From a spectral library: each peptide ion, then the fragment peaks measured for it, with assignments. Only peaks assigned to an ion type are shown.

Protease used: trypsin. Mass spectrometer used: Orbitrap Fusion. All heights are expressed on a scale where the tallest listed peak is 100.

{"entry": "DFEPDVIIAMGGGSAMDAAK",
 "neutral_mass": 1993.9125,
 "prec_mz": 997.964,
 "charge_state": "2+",
 "m_z": [213.0864,235.1073,263.1026,289.1871,312.1555,392.1468,404.2159,425.2400,535.2538,538.3256,609.3599,675.3006,685.2781,703.2946,750.3449,802.3957,807.3659,816.3780,864.3873,929.4611,995.4301,1000.4926,1066.4641,1179.5481,1292.6316,1391.6929,1603.7781],
 "I": [19,33,21,8,49,13,11,35,6,13,12,9,6,32,13,8,26,21,92,10,66,9,100,99,56,8,17],
 "ion": ["internal PD","a(2)","b(2)","y(3)","internal PDV","b(3)","y(4)","internal PDVI","y(5)","internal PDVII","internal PDVIIA","a(6)","b(6)-H2O","b(6)","y(8)","y(17)^2","y(9)","b(7)","y(10)","b(8)","y(11)","b(9)","y(12)","y(13)","y(14)","y(15)","y(17)"]}
ID confidence: 99%

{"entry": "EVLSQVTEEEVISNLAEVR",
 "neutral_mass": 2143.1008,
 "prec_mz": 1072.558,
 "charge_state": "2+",
 "m_z": [175.1175,201.1220,216.0963,229.1168,274.1862,311.1715,324.1915,329.1810,342.2018,403.2293,411.2240,428.2497,429.2377,474.2671,539.2832,557.2925,587.3522,628.3700,638.3516,656.3607,701.3904,739.3950,788.4261,868.4440,901.5092,997.4879,1000.5773,1015.4947,1129.6212,1144.5458,1243.5979,1258.6604,1387.7043,1470.7520,1488.7550,1587.8235],
 "I": [19,17,11,25,24,8,13,12,11,22,11,11,10,22,18,18,12,8,18,24,21,8,93,7,73,8,40,13,48,11,9,52,33,7,100,29],
 "ion": ["y(1)","a(2)","internal SQ","b(2)","y(2)","internal LSQ-H2O","b(3)-H2O","internal LSQ","b(3)","y(3)","b(4)-H2O","internal VLSQ","b(4)","y(4)","b(5)-H2O","b(5)","y(5)","a(6)","b(6)-H2O","b(6)","y(6)","b(7)-H2O","y(7)","b(8)-H2O","y(8)","b(9)-H2O","y(9)","b(9)","y(10)","b(10)","b(11)","y(11)","y(12)","y(13)-H2O","y(13)","y(14)"]}
ID confidence: 99%